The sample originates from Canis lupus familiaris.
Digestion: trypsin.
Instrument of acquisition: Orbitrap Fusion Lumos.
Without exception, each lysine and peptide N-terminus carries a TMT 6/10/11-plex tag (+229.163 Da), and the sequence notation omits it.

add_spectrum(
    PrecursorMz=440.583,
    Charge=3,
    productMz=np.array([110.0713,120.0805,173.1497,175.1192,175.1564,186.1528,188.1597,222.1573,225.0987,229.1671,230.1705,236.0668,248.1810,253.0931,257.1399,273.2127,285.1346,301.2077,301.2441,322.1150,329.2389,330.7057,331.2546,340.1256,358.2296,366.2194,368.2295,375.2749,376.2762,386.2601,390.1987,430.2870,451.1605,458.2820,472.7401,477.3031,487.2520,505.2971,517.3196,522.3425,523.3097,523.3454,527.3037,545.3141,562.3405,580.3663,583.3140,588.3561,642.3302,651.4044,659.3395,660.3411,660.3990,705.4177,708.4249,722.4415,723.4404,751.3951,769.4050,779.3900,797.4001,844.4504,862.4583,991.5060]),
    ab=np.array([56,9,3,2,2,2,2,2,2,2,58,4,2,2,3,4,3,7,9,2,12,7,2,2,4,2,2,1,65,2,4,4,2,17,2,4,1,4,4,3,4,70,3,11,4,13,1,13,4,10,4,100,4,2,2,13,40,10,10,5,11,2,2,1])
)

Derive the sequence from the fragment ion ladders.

The precursor at m/z 440.583, charge 3+, has a neutral mass of 1318.727 Da.

y series from the C-terminal end, starting value H2O + H+ (19.018):
y1 376.2762: +357.2584 = K(+229.16)
y2 523.3454: +147.0692 = F
y3 660.3990: +137.0536 = H
y5 862.4583: +202.0593 = a gap that may be A + M, or C + V, or D + S (this step gives no order)
y6 991.5060: +129.0477 = E
Intact peptide (MH+) less the final y ion: 328.23 = V with the terminal +229.16

b ladder as read from the N-terminus, with a proton (1.007) as the base:
b1 329.2389: +328.2316 = V with the terminal +229.16
b2 458.2820: +129.0431 = E
b3 545.3141: +87.0321 = S
b4 660.3411: +115.0270 = D
b5 797.4001: +137.0590 = H
(MH+ - H2O) less the final b ion: 504.32 = a gap that may be F + K(+229.16) (this step gives no order)

Sequence matched: VESDHFK (theoretical mass 1318.729 Da).

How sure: very high, 99%
Identified fragments:
110.0713	imm. H
120.0805	imm. F
225.0987	int DH-CO
230.1705	intact tag
253.0931	int DH
257.1399	int HF-CO
285.1346	int HF
301.2441	a1
322.1150	int SDH-H2O
329.2389	b1
330.7057	y3^2
340.1256	int SDH
376.2762	y1
390.1987	b5-H2O^2
430.2870	a2
458.2820	b2
472.7401	b6^2
487.2520	y6-H2O^2
517.3196	a3
523.3454	y2
527.3037	b3-H2O
545.3141	b3
642.3302	b4-H2O
660.3411	b4
660.3990	y3
769.4050	a5
779.3900	b5-H2O
797.4001	b5
844.4504	y5-H2O
862.4583	y5
991.5060	y6